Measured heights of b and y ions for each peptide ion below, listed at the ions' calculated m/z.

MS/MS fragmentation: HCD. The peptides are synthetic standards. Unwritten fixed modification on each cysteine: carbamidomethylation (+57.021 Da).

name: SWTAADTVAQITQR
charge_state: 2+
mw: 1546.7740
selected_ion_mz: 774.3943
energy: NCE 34
mzs: [175.119,274.119,303.178,375.166,404.225,446.203,517.241,517.309,645.368,716.405,733.315,815.473,916.521,1031.548,1102.585,1173.622,1274.670]
intensities: [19,65,9,18,37,5,6,20,28,98,2,43,72,100,96,77,71]
ann: ["y1","b2","y2","b3","y3","b4","b5","y4","y5","y6","b7","y7","y8","y9","y10","y11","y12"]

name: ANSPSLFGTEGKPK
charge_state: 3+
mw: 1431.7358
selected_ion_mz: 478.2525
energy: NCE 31
mzs: [147.113,186.087,244.166,273.119,279.666,370.172,429.282,432.235,457.204,532.293,558.325,570.288,580.819,595.296,624.335,643.822,659.372,681.357,716.394,863.462,976.546,1004.468,1063.578,1160.631]
intensities: [58,100,74,29,4,1,46,20,2,13,40,15,56,1,87,2,25,12,61,76,6,1,13,1]
ann: ["y1","b2","y2","b3","y5++","b4","y4","y8++","b5","y10++","y5","b6","y11++","b12++","y12++","b13++","y6","y13++","y7","y8","y9","b10","y10","y11"]

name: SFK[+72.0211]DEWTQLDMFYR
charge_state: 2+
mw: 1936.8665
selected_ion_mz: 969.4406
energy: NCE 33
mzs: [175.119,235.108,338.182,435.224,485.251,550.251,616.291,679.293,731.318,844.402,865.373,966.420,972.461,1073.508,1259.588,1388.630,1503.657,1703.773]
intensities: [33,11,22,39,22,10,72,6,37,34,2,3,43,100,66,33,57,10]
ann: ["y1","b2","y2","b3","y3","b4","y4","b5","y5","y6","b6","b7","y7","y8","y9","y10","y11","y12"]

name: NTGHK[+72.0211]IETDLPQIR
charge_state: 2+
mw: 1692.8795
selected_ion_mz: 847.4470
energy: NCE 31
mzs: [175.119,216.098,273.119,288.203,410.178,416.262,477.238,513.314,610.294,626.398,703.849,711.391,723.378,739.902,741.425,842.473,852.421,971.516,1068.496,1084.600,1181.580,1284.716]
intensities: [78,20,12,10,43,8,2,53,86,68,3,64,34,21,11,36,5,54,21,100,5,82]
ann: ["y1","b2","b3","y2","b4","y3","b8++","y4","b5","y5","b12++","y11++","b6","y12++","y6","y7","b7","y8","b9","y9","b10","y10"]

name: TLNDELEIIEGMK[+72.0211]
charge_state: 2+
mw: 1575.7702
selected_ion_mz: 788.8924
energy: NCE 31
mzs: [215.139,219.134,329.182,407.196,573.251,686.336,891.449,1004.533,1041.546,1133.576,1248.603,1362.646]
intensities: [92,8,22,2,2,9,60,32,3,42,20,100]
ann: ["b2","y1","b3","y3","b5","b6","y7","y8","b9","y9","y10","y11"]

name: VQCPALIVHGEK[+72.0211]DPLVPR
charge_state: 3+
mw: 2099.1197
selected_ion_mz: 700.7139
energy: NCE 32
mzs: [136.589,175.119,228.134,272.172,581.377,716.401,772.943,808.462,856.988,1082.584,1204.614,1219.643,1318.711,1431.795]
intensities: [1,77,75,42,100,29,3,7,63,49,3,16,20,3]
ann: ["y2++","y1","b2","y2","y5","y12++","y13++","y14++","y15++","y9","b11","y10","y11","y12"]

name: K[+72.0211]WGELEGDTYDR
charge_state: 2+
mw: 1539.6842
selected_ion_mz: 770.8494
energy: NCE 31
mzs: [175.119,290.146,387.203,444.224,453.209,494.225,554.257,573.267,669.284,670.791,683.794,686.351,726.305,815.393,855.348,968.432,987.442,1088.490,1097.475,1154.496,1340.575,1366.580]
intensities: [33,4,42,17,4,2,21,11,2,1,1,2,26,2,24,31,1,1,9,100,18,1]
ann: ["y1","y2","b2","b3","y3","b8++","y4","b4","y5","y11++","b11++","b5","y6","b6","y7","y8","b8","b9","y9","y10","y11","b11"]

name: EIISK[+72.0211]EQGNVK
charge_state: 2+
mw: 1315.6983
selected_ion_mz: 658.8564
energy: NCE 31
mzs: [147.113,243.134,246.181,322.187,356.218,360.224,417.246,481.251,537.793,545.304,674.347,874.463,961.495,1071.532,1074.579]
intensities: [37,94,40,7,6,2,29,15,3,23,52,45,100,1,58]
ann: ["y1","b2","y2","b5++","b3","y3","y4","y8++","y9++","y5","y6","y7","y8","b9","y9"]